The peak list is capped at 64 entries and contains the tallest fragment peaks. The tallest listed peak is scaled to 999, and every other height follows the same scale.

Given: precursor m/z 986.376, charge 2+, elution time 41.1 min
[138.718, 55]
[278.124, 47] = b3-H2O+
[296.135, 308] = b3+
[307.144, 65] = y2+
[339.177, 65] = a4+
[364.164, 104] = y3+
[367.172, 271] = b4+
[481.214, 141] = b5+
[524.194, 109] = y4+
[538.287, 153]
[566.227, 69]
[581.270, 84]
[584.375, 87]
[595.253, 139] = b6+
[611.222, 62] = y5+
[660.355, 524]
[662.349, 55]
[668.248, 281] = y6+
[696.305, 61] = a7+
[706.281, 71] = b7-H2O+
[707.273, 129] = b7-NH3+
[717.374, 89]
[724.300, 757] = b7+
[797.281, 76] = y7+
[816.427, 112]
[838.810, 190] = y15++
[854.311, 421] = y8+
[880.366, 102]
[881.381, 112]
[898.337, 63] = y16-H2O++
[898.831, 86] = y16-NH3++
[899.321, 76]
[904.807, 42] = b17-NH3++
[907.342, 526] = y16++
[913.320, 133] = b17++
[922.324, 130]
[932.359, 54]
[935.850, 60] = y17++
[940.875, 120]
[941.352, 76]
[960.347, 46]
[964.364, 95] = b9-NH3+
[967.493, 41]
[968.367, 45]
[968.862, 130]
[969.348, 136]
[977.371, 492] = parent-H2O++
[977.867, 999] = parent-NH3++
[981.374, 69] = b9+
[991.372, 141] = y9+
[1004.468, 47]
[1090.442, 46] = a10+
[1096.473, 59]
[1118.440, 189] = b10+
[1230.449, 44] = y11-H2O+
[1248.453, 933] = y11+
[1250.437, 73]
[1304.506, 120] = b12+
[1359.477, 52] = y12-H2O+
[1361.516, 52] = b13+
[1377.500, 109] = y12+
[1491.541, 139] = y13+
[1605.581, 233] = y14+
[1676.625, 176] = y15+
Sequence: TGHANNEPC[+57.0215]HGEGSC[+57.0215]GC[+57.0215]K 0.99
PTMs: carbamidomethylation on C9, carbamidomethylation on C15 and carbamidomethylation on C17
Theoretical neutral mass: 1970.7418 Da
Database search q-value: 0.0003
Measured neutral mass: 1970.737 Da
Order not fixed by the main ion series: P8-C9

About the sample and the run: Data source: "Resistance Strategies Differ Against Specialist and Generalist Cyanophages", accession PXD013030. Sample details: organism: Synechococcus; treatment: cyanophage infection. The protease used was trypsin. The mass spectrometer used was Q Exactive, with HCD as the fragmentation method.